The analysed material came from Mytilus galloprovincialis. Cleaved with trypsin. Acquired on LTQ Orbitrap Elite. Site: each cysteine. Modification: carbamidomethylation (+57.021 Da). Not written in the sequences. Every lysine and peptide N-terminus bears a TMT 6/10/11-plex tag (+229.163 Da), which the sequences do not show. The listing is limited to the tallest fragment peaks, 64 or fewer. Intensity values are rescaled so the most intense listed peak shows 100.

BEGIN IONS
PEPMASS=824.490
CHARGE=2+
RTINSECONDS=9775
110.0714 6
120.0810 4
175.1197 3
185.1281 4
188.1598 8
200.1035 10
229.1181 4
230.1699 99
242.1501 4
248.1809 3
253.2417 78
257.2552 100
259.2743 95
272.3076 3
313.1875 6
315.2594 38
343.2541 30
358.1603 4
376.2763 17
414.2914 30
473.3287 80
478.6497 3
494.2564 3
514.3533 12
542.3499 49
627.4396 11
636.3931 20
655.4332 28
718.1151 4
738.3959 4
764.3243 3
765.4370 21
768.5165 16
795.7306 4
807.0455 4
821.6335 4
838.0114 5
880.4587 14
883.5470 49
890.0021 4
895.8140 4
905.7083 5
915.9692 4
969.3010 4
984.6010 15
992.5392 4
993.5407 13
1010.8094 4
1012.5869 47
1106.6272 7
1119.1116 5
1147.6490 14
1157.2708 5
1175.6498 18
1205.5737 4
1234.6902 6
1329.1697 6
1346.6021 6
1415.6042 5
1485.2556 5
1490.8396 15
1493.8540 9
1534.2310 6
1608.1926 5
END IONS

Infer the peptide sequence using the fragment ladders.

A neutral mass of 1646.965 Da follows from the precursor at m/z 824.490 with charge 2+.

Series: y; read from: C-terminus; start: water plus a proton (19.018):
y1 376.2763: +357.2585 = K(+229.16)
y2 473.3287: +97.0524 = P
y3 636.3931: +163.0644 = Y
y4 765.4370: +129.0439 = E
y5 880.4587: +115.0217 = D
y6 993.5407: +113.0820 = L/I
y7 1106.6272: +113.0865 = L/I
y8 1234.6902: +128.0630 = Q
MH+ - last y ion: 413.28 = a gap that could be A + L/I, after taking off the terminal +229.16

The b ladder begins at 1.007 (a proton) and is read from the N-terminus:
b1 343.2541: +342.2468 = L/I with the terminal +229.16
b2 414.2914: +71.0373 = A
b3 542.3499: +128.0585 = Q
b4 655.4332: +113.0833 = L/I
b5 768.5165: +113.0833 = L/I
b6 883.5470: +115.0305 = D
b7 1012.5869: +129.0399 = E
b8 1175.6498: +163.0629 = Y
Going from the last b ion to the whole peptide (MH+ minus water): 454.31 = a gap that could be K(+229.16) + P

IAQLLDEYPK, calculated mass 1646.965 Da, is the peptide that was matched. Note that the steps do not separate L from I.

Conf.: very strong
Annotated peaks:
230.1699,whole tag
473.3287,y2
542.3499,b3
883.5470,b6
1012.5869,b7
315.2594,a1
414.2914,b2
343.2541,b1
655.4332,b4
765.4370,y4
636.3931,y3
1175.6498,b8
376.2763,y1
768.5165,b5
880.4587,y5
1147.6490,a8
993.5407,y6
514.3533,a3
627.4396,a4
200.1035,internal-AQ
1106.6272,y7
1234.6902,y8
313.1875,internal-AQL
242.1501,internal-QL
229.1181,internal-LD
358.1603,internal-LDE